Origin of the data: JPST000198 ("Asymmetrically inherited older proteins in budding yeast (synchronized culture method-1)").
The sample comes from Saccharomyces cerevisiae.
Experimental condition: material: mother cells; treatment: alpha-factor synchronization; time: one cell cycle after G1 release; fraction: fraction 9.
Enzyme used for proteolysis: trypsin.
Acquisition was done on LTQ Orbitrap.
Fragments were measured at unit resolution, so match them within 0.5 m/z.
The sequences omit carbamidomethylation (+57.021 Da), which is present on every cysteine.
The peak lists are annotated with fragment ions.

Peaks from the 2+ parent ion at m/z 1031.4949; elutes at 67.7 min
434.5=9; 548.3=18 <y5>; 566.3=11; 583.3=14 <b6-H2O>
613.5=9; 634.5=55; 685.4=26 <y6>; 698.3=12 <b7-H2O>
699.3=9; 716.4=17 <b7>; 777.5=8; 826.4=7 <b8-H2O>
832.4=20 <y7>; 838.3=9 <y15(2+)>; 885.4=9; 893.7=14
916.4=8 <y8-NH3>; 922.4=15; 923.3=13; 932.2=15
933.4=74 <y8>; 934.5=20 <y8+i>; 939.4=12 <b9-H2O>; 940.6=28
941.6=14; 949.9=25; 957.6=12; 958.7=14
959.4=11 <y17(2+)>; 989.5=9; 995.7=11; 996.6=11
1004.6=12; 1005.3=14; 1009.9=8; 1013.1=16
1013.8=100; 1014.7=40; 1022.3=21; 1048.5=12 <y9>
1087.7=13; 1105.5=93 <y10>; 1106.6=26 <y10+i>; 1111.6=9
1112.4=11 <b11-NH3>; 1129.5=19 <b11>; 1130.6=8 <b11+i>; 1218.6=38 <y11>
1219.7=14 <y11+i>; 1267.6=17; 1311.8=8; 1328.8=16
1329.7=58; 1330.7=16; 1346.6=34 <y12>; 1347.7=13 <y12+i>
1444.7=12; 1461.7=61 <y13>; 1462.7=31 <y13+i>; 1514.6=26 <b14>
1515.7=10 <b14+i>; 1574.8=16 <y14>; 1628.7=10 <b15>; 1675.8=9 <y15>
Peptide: GSNQTIDQLGDTFHNTSVK, almost certain
Theoretical neutral mass: 2060.9763 Da | Precursor error: -0.5 ppm | Intensity explained: 51% | Bonds covered: 13 of 18 | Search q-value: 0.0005 | Order not fixed by the main ion series: G1-S2, N3-Q4, T16-K19